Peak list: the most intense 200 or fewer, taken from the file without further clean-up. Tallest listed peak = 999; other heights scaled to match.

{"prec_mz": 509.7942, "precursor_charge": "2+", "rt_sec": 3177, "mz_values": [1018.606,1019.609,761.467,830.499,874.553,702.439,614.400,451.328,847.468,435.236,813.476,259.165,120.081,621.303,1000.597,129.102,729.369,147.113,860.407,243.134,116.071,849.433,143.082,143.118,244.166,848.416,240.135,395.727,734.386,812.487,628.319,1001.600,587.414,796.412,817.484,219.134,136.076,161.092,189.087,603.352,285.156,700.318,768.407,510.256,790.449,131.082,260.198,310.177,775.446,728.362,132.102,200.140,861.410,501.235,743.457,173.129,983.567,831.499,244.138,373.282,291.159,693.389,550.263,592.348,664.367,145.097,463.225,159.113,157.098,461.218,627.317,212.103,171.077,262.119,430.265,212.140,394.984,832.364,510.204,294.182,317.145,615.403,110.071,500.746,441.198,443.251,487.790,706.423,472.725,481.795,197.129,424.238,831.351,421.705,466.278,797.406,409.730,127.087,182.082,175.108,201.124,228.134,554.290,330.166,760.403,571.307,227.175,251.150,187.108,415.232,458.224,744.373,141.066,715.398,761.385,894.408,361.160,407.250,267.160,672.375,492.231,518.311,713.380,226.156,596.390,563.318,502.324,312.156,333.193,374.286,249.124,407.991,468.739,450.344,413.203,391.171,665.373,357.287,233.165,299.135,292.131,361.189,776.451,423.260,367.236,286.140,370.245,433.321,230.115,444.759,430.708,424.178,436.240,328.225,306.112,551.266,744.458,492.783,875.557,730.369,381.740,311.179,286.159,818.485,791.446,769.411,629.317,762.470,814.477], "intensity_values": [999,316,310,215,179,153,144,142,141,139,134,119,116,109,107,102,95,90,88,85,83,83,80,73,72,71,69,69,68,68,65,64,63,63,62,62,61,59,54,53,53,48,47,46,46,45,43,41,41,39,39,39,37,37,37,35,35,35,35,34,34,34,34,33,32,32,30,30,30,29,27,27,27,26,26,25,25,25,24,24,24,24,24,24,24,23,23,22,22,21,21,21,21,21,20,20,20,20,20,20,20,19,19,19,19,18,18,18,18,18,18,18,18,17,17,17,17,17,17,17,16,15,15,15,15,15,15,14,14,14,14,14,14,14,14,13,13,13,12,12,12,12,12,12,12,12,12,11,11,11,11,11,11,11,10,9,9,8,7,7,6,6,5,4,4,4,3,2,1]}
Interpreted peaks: y1+ +K = 147.113, y2+ +I = 260.198, y3+ +L = 373.282, y5+ +TL = 587.414, y6+ +D = 702.439, y7+ +Q = 830.499, y8++ +T = 466.278, b2+ +ST = 189.087, b3+ +Q = 317.145, y1-H2O+ = 129.102, y7-H2O+ = 812.487, y7-NH3+ = 813.476, b2-H2O+ = 171.077, b3-H2O+ = 299.135, a2+ = 161.092, y3+ isotope = 374.286, y7-NH3+ isotope = 814.477, y7+ isotope = 831.499
Shortlist:
#1 STQDTLLIK (confidence 99%)
Explained intensity: 15%
From protein: Matrix-remodeling-associated protein 5 (MXRA5, Q9NR99)
Location: 1049-1057
Protein's organism: Homo sapiens
Order taken from the database: T5-L6
Likely interfering peptide: GSLFLRTPK/2 at m/z 509.81, with y2+ = 244.166, y5+ = 614.400, y6+ = 761.467, b7+ = 775.446, y7+ = 874.553

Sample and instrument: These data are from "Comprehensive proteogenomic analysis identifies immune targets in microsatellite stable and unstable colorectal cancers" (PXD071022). Sample organism: Homo sapiens. Sample conditions: material: primary tumor tissue (colon); clinical group: colorectal adenocarcinoma; extract: HLA class I peptides (W6/32 immunoprecipitation). Enzyme: none (no digestion step). MS instrument: Orbitrap Ascend.